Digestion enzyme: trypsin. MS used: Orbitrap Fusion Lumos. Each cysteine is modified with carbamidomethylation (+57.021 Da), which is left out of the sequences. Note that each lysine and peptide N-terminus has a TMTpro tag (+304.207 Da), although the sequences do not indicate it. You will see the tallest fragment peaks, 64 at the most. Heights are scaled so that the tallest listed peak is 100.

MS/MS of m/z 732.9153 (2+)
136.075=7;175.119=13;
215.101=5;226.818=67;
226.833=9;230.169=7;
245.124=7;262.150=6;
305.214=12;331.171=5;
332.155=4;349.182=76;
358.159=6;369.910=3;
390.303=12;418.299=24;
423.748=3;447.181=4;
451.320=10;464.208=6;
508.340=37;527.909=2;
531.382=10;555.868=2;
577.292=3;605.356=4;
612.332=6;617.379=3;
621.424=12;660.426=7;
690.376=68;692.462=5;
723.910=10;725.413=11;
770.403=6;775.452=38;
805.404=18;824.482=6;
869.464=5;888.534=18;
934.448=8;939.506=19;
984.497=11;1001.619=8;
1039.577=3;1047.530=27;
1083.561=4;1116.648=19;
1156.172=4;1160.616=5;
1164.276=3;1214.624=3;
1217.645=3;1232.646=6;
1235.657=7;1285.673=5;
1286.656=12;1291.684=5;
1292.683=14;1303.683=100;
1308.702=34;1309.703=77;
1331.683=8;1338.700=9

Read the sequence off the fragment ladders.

The precursor, m/z 732.9153 with charge state 2+, has neutral mass 1463.816 Da.

y ions read from the C-terminal end; the starting point is water plus a proton (19.018):
y1 175.119: +156.101 = R
y2 262.150: +87.031 = S
y3 349.182: +87.032 = S
y4 464.208: +115.026 = D
y5 577.292: +113.084 = L/I
y6 690.376: +113.084 = L/I
y7 805.404: +115.028 = D
y8 934.448: +129.044 = E
y9 1047.530: +113.082 = L/I
From the final y ion to the whole peptide (MH+): 417.29 = L/I with the terminal +304.21

Here is the b series, read from the N-terminus and starting from a proton (1.007):
b1 418.299: +417.292 = L/I with the terminal +304.21
b2 531.382: +113.083 = L/I
b3 660.426: +129.044 = E
b4 775.452: +115.026 = D
b5 888.534: +113.082 = L/I
b6 1001.619: +113.085 = L/I
b7 1116.648: +115.029 = D
How far from the last b ion to MH+ minus water? 330.16 = residues left unassigned

We match the spectrum to IIEDLLDSSR, calculated mass 1463.816 Da. Note that the steps do not separate L from I.

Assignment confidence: high
Annotated peaks:
y(1)+	175.12
y(2)-NH3+	245.12
y(2)+	262.15
tag ion	305.21
y(3)-H2O+	331.17
y(3)-NH3+	332.16
y(3)+	349.18
internal-IED	358.16
a(1)+	390.30
b(1)+	418.30
y(4)-NH3+	447.18
y(4)+	464.21
b(2)+	531.38
y(5)+	577.29
b(3)+	660.43
y(6)+	690.38
parent-H2O++	723.91
b(4)+	775.45
y(7)+	805.40
b(5)+	888.53
y(8)+	934.45
b(6)+	1001.62
y(9)+	1047.53
b(7)+	1116.65